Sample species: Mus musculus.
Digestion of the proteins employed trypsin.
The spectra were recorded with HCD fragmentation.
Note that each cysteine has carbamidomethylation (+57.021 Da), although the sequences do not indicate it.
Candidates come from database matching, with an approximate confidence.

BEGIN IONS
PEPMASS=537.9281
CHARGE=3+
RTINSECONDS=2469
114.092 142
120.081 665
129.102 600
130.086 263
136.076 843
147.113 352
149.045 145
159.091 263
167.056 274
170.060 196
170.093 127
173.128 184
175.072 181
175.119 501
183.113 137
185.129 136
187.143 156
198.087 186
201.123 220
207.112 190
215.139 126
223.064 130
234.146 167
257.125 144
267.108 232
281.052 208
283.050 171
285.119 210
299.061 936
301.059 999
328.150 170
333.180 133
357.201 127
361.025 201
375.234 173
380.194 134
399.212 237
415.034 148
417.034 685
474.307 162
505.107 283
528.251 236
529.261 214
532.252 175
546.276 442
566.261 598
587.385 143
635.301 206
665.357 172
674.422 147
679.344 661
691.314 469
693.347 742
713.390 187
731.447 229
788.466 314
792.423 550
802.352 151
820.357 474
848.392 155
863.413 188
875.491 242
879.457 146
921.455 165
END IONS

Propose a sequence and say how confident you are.
NRGFAFVEYESHR
Confidence: 0.99

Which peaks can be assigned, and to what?
imm F 120.08 | imm Y 136.08 | y1 175.12 | y3 399.21 | y4 528.25 | p-NH3(3+) 532.25 | b5 546.28 | y5 691.31 | b6 693.35 | b7 792.42 | y6-H2O 802.35 | y6 820.36 | b8 921.46

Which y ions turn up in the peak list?
y1, y3, y4, y5 and y6.

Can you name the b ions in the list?
b5, b6, b7 and b8.